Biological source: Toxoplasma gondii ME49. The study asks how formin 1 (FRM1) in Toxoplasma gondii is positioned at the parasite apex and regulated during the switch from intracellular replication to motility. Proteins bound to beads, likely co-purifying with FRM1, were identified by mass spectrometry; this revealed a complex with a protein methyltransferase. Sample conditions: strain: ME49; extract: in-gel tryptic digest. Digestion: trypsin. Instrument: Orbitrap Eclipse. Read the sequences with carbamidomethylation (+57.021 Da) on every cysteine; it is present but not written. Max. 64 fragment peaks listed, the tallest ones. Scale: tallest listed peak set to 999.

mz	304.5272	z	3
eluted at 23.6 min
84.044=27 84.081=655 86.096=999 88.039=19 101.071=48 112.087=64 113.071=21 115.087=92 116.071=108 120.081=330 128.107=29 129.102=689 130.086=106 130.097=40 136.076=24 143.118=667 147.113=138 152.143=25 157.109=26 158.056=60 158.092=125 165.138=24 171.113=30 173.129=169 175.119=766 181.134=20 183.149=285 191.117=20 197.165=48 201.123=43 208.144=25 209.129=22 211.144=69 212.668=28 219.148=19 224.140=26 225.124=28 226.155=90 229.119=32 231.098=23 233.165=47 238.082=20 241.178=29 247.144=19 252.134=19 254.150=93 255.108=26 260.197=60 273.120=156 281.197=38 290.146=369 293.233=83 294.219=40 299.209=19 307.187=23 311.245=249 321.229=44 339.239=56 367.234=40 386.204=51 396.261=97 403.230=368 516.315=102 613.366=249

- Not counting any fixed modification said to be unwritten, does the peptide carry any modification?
  Modifications to report: none.

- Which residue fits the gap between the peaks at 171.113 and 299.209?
  The interval measures 128.096 and matches lysine (K), residue mass 128.095.

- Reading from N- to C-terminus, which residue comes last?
  That is arginine (R).

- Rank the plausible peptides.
    GIKPILDR [0.99]

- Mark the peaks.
  86.096 (imm L/I), 175.119 (y1), 143.118 (a2), 84.081 (imm K-NH3), 290.146 (y2), 403.230 (y3), 183.149 (internal-PI-CO), 613.366 (y5), 273.120 (y2-NH3), 158.092 (y1-NH3), 516.315 (y4), 396.261 (b4), 226.155 (internal-KP), 211.144 (internal-PI), 112.087 (imm R-NH3), 339.239 (internal-IKP), 386.204 (y3-NH3), 201.123 (internal-LD-CO), 281.197 (b3-H2O), 229.119 (internal-LD), 171.113 (b2), 157.109 (y1-H2O), 307.187 (y5++), 88.039 (imm D), 299.209 (b3)

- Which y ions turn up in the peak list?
  y1, y2, y3, y4 and y5.

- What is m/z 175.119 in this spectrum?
  The peak at m/z 175.119 is y1: the last residue (R), charge 1+.

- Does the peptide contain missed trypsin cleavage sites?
  No.